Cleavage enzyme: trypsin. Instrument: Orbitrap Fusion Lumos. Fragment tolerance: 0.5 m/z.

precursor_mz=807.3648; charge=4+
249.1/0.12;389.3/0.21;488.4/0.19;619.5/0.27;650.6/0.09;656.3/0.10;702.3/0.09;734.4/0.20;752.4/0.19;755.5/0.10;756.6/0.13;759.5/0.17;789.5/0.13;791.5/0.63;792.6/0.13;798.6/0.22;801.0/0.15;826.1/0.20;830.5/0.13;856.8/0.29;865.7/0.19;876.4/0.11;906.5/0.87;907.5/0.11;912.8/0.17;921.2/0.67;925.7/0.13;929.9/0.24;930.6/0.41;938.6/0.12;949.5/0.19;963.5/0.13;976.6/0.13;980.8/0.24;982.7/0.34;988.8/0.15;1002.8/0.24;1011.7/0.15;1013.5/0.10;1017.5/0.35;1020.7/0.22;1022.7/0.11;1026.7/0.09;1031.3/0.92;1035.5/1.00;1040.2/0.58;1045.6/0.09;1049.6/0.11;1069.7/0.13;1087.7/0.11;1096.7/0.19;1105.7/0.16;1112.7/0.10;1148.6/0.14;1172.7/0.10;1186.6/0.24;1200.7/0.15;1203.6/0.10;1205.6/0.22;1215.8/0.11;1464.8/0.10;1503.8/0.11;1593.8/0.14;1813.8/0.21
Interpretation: QHPENFVDVHPNDAEEYGIEDGDMVTLR, 0.99
PTMs: none
Calculated mass: 3225.4309 Da
Precursor mass error: -0.3 ppm
Matched intensity: 61%
Bonds covered: 15 of 27
Neutral mass: 3225.430 Da
Order not shown by the fragments: Q1-E4, N5-H10, P11-A14, L27-R28
Matched peaks: 1035.5: y9, 1031.3: b18-H2O^2, 906.5: y8, 921.2: b16-H2O^2, 791.5: y7, 1040.2: b18^2, 1017.5: y9-H2O, 619.5: y5, 1186.6: b10-NH3, 929.9: b16^2, 980.8: b26^3, 1205.6: y11, 389.3: y3, 734.4: y6, 488.4: y4, 1096.7: b19^2, 865.7: b15^2, 949.5: b8-H2O, 912.8: y24^3, 801.0: b14^2, 1011.7: b17^2, 1148.6: y10, 792.6: y7+i, 249.1: b2-NH3, 1049.6: b9-NH3, 907.5: y8+i, 1087.7: b19-H2O^2, 1203.6: b10